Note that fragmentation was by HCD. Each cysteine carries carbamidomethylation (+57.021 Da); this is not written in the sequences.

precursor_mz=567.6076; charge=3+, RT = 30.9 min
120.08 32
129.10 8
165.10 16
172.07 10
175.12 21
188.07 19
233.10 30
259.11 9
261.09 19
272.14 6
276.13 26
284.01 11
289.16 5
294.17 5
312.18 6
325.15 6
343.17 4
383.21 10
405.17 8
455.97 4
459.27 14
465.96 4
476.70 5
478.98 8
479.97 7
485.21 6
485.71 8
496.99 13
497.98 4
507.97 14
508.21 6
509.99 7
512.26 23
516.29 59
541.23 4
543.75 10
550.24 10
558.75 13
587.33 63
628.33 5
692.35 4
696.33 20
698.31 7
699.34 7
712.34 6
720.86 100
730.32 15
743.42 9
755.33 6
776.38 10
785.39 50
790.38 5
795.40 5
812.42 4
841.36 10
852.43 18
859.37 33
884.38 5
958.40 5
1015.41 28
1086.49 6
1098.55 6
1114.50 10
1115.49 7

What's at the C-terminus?
It is arginine (R).

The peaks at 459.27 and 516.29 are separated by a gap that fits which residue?
Taking the difference yields 57.02, in agreement with glycine (G), residue mass 57.02.

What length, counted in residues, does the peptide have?
Peptide length = 16 residues.

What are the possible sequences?
MEGERPEEGVAGGLNR, 99%

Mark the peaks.
175.12 = y1, 233.10 = a2, 261.09 = b2, 272.14 = y2-NH3, 289.16 = y2, 294.17 = y6++, 343.17 = internal GER, 459.27 = y4, 508.21 = b9++, 516.29 = y5, 587.33 = y6, 692.35 = y13++, 698.31 = b14-NH3++, 712.34 = y14-NH3++, 720.86 = y14++, 743.42 = y8, 755.33 = b15-NH3++, 776.38 = y15-H2O++, 785.39 = y15++, 958.40 = b8, 1015.41 = b9, 1098.55 = y11